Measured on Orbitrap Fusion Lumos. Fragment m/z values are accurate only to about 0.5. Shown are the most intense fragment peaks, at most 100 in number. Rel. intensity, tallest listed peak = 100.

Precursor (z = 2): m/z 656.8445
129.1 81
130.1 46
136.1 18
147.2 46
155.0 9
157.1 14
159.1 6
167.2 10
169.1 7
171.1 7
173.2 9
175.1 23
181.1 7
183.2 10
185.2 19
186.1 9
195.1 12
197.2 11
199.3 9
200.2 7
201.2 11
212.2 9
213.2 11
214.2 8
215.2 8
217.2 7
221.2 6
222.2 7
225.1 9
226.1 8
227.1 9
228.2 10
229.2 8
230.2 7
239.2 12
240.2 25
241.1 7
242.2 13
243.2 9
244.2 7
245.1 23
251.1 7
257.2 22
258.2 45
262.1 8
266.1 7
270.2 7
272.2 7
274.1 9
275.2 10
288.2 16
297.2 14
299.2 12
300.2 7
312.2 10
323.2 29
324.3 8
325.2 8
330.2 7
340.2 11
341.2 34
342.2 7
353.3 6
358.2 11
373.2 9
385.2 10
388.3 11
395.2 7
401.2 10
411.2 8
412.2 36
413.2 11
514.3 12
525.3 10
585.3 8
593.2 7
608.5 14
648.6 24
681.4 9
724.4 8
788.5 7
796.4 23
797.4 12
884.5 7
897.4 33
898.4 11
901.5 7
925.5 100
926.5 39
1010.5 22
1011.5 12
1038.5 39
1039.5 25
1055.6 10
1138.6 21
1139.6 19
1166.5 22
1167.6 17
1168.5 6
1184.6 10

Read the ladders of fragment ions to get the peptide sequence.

Precursor m/z 656.8445 at 2+ works out to 1311.674 Da neutral mass.

y-ion ladder, read starting at the C-terminus, from H2O plus a proton (19.018):
y1 147.2: +128.2 = K/Q
y2 275.2: +128.0 = K/Q
y3 388.3: +113.1 = L/I
y ion 788.5: +400.2 = a gap of unknown composition
y ion 901.5: +113.0 = L/I
Subtracting the last y ion from MH+: 411.2 = a gap of unknown composition

The b ions, taken from the N-terminus, build up from a proton (1.007):
b2 213.2: +212.2 = a gap (could be D + P, or L/I + V, in either order)
b3 341.2: +128.0 = K/Q
b4 412.2: +71.0 = A
b5 525.3: +113.1 = L/I
b6 681.4: +156.1 = R
b7 796.4: +115.0 = D
b8 925.5: +129.1 = E
b9 1038.5: +113.0 = L/I
b10 1166.5: +128.0 = K/Q
How far from the last b ion to MH+ minus water? 128.2 = K/Q

What the steps support is <212.2>(K/Q)ALRDEL(K/Q)(K/Q); they leave the rest open. I and L are not distinguished.

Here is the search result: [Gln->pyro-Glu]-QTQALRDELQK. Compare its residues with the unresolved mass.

[Gln->pyro-Glu]-QT accounts for the 212.2 gap (calc. 212.080).
Whole peptide: calculated 1311.678 Da, measured 1311.674.

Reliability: 99%
Marked peaks: y1-H2O at 129.1, y1 at 147.2, a2 at 185.2, b2-H2O at 195.1, b2 at 213.2, y2-H2O at 257.2, y2-NH3 at 258.2, y2 at 275.2, b3-H2O at 323.2, b3 at 341.2, y3 at 388.3, b4-NH3 at 395.2, b4 at 412.2, b4 13C at 413.2, b5 at 525.3, b6 at 681.4, y6 at 788.5, b7 at 796.4, b7 13C at 797.4, y7-NH3 at 884.5, y7 at 901.5, b8 at 925.5, b8 13C at 926.5, a9 at 1010.5, b9 at 1038.5, b9 13C at 1039.5, a10 at 1138.6, b10 at 1166.5, b10 13C at 1167.6